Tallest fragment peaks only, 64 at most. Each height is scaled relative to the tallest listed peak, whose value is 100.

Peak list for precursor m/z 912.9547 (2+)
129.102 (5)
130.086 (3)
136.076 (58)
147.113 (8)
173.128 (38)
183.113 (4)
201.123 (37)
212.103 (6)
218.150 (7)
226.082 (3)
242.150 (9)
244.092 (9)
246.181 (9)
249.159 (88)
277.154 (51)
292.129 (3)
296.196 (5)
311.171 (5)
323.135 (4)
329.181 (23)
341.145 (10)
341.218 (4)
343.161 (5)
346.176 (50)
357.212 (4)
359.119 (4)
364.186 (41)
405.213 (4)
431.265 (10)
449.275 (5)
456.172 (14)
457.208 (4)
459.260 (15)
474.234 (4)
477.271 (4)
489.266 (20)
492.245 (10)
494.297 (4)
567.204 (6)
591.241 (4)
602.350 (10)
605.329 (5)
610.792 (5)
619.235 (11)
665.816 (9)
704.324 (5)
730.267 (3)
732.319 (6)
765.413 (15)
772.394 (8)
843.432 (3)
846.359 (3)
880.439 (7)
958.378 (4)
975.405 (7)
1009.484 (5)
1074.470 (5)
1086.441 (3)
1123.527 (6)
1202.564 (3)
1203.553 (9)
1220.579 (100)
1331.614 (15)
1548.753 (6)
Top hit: YISLQPNEDYINEVK, very strong, 99%
Modifications: none
Elemental formula: C82H125N19O28
Precursor error: +0.4 ppm
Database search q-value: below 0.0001
Protein's organism: Aliivibrio salmonicida
Fragment matches: 1220.579 is y10, 249.159 is a2, 136.076 is imm. Y, 277.154 is b2, 346.176 is b3-18, 364.186 is b3, 173.128 is internal-IS-28, 201.123 is internal-IS, 329.181 is internal-SLQ, 489.266 is y4, 1331.614 is y11-17, 459.260 is b4-18, 765.413 is y6, 456.172 is internal-PNED, 619.235 is internal-PNEDY, 341.145 is internal-PNE, 602.350 is y5, 244.092 is internal-NE, 246.181 is y2, 1203.553 is y10-17, 665.816 is y11-18^2, 242.150 is internal-LQ, 147.113 is y1, 880.439 is y7, 212.103 is internal-PN, 732.319 is internal-PNEDYI, 1548.753 is y13, 1123.527 is y9, 610.792 is y10^2, 129.102 is y1-18, 343.161 is internal-NEV, 1009.484 is y8, 605.329 is b5, 449.275 is a4, 311.171 is internal-SLQ-18, 357.212 is y3-18, 359.119 is internal-NED, 183.113 is internal-IS-18, 477.271 is b4, 323.135 is internal-PNE-18, 130.086 is y1-17, 1202.564 is y10-18, 226.082 is internal-NE-18

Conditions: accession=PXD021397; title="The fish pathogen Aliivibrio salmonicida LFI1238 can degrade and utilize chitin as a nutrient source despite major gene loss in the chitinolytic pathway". Species: Aliivibrio salmonicida LFI1238. Conditions of this sample: strain: LFI1238; medium: minimal medium with 1% beta-chitin as sole carbon source; time: mid-exponential phase. Peptides were generated by digestion with trypsin. MS instrument: Q Exactive | fragmentation: HCD.